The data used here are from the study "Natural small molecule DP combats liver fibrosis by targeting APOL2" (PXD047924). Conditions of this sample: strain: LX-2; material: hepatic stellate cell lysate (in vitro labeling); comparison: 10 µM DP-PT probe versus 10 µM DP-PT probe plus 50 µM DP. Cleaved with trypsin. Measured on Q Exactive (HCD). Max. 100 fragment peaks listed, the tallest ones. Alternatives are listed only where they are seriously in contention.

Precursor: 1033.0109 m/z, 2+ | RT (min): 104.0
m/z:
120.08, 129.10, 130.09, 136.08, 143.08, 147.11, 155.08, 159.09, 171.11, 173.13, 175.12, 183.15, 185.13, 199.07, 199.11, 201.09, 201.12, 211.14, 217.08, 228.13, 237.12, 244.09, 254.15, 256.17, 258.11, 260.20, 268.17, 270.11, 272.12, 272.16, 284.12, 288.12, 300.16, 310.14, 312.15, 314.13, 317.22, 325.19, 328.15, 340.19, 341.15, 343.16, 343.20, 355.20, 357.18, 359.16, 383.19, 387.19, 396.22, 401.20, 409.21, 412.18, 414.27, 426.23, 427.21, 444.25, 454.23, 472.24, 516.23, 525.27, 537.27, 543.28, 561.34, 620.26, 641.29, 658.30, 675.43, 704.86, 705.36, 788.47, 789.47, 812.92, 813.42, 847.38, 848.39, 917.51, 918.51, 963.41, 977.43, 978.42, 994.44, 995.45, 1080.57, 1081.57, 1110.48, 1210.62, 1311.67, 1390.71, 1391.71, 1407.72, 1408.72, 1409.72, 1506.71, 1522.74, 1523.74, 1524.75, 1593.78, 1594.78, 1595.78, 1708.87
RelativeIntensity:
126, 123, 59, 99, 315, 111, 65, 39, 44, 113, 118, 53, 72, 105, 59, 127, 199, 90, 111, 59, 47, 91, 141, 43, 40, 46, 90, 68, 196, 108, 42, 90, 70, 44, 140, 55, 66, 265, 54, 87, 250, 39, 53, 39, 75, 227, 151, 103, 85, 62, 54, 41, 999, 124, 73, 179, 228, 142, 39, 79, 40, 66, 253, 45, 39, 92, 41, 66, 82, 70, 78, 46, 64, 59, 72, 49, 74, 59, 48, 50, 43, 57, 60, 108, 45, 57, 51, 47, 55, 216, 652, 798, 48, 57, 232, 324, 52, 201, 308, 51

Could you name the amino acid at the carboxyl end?
K (lysine).

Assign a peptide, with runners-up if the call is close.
{"AAESLADPTEYENLFPGLK": "99%"}

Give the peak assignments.
y4 414.27, b2 143.08, y5 561.34, b4-18 341.15, b5-18 454.23, b4 359.16, y12 1407.72, b3 272.12, a5 444.25, b5 472.24, internal SLA-18 254.15, imm(F) 120.08, y1-18 129.10, y1 147.11, internal SLA 272.16, internal SLAD 387.19, imm(Y) 136.08, b7 658.30, internal AES 288.12, internal PGL 268.17, b6-18 525.27, internal ENL 357.18, internal LAD 300.16, y7 788.47, internal AES-18 270.11, b6 543.28, y3 317.22, internal AESL 401.20, y9 1080.57, y1-17 130.09, y13 1522.74, internal DPT 314.13, internal PTE 328.15, y14 1593.78, y8 917.51, y2 260.20, internal PTEYE 620.26, internal PTE-18 310.14, internal ADP 284.12

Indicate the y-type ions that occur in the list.
y1, y2, y3, y4, y5, y7, y8, y9, y12, y13 and y14.

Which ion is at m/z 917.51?
It is y8 at m/z 917.51: the last 8 residues (ENLFPGLK), charge 1+.

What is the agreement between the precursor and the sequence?
We calculate m/z 1033.0099, so the error is +1.0 ppm.